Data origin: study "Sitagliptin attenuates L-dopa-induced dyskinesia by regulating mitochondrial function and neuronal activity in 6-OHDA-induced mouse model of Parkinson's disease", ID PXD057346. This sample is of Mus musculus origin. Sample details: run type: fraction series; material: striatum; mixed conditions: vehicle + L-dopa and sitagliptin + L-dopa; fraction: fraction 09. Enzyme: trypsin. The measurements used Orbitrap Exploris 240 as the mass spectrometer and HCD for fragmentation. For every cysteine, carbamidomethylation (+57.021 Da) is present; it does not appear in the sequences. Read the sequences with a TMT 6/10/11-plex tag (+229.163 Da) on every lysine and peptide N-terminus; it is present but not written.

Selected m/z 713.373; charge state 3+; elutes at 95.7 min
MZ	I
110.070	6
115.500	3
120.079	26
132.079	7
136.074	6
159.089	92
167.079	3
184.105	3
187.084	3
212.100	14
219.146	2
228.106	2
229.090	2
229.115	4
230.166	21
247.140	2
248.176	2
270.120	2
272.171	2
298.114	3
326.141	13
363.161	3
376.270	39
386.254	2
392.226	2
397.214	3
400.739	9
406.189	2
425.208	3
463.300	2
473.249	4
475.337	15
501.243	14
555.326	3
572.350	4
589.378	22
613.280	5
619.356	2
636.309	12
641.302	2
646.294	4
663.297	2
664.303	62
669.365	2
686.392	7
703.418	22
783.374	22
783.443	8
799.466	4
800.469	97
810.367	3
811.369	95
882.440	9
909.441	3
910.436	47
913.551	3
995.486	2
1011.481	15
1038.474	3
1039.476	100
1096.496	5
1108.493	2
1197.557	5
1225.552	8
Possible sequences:
1. N(-nh3)SSYFVEWIPNNVK [70%]
Matched peaks:
m/z 120.079: imm F
m/z 136.074: imm Y
m/z 159.089: imm W
m/z 184.105: int PN-CO
m/z 212.100: int PN
m/z 219.146: int FV-CO
m/z 229.090: int NN
m/z 229.115: int VE
m/z 230.166: tag ion
m/z 247.140: int FV
m/z 326.141: int PNN
m/z 376.270: y1
m/z 392.226: y5-NH3^2
m/z 397.214: int WIP
m/z 400.739: y5^2
m/z 425.208: int PNNV
m/z 473.249: a3
m/z 475.337: y2
m/z 501.243: b3
m/z 572.350: y3-NH3
m/z 589.378: y3
m/z 636.309: a4
m/z 646.294: b4-H2O
m/z 664.303: b4
m/z 686.392: y4-NH3
m/z 703.418: y4
m/z 783.374: a5
m/z 783.443: y5-NH3
m/z 800.469: y5
m/z 811.369: b5
m/z 882.440: a6
m/z 910.436: b6
m/z 913.551: y6
m/z 1011.481: a7
m/z 1039.476: b7
m/z 1197.557: a8
m/z 1225.552: b8